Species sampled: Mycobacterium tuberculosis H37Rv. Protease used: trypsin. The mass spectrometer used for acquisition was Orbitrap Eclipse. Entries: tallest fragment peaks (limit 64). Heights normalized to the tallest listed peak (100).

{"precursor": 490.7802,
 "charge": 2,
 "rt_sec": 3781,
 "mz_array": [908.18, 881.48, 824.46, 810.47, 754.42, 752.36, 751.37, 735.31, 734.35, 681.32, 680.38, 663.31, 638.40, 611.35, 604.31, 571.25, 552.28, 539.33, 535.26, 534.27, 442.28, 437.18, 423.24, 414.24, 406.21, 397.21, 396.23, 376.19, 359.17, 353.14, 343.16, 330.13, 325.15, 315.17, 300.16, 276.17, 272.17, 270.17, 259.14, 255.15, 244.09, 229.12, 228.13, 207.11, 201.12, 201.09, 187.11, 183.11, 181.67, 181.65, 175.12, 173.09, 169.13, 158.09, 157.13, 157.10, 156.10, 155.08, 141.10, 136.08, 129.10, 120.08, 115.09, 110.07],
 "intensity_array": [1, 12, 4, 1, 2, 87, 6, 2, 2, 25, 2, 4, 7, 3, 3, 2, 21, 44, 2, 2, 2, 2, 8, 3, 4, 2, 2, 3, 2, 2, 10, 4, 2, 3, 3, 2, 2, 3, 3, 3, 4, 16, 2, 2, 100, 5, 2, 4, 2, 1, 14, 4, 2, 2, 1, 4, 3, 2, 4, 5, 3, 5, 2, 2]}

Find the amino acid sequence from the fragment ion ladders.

In neutral form, the 2+ precursor at m/z 490.7802 has a mass of 979.546 Da.

y series (read from the C-terminus; start 19.018, water plus a proton):
y1 175.12: +156.10 = R
y2 272.17: +97.05 = P
y4 442.28: +170.11 = a mass that would fit A + V, or G + L/I
y5 539.33: +97.05 = P
y6 638.40: +99.07 = V
y 824.46: +186.06 = a mass that would fit W, or A + D, or E + G
y 881.48: +57.02 = G
Final y -> MH+: 99.07 = V

b-ion series, N-terminus onward, starting at 1.007 (a proton):
b 157.10: +156.09 = a mass that would fit R, or G + V
b 228.13: +71.03 = A
b 343.16: +115.03 = D

Together the steps give VGADVP(170.11 Da)PR, with each open stretch written as its mass.

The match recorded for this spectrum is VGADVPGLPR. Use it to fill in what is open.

170.11 = GL (calculated 170.106)
Calculated mass 979.545 Da; observed 979.546 Da.

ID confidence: very strong, 99%
Peak labels:
129.10  a(2)
157.10  b(2)
158.09  y(1)-NH3
175.12  y(1)
228.13  b(3)
244.09  int(GAD)
255.15  y(2)-NH3
270.17  y(5)^2+
272.17  y(2)
315.17  a(4)
325.15  b(4)-H2O
343.16  b(4)
442.28  y(4)
539.33  y(5)
638.40  y(6)
824.46  y(8)
881.48  y(9)
Likely co-fragmented peptide: DIAEEFTR (2+, m/z 490.74): b(2) 229.12, y(2) 276.17, b(3) 300.16, y(3) 423.24, y(4) 552.28, y(5) 681.32, y(6) 752.36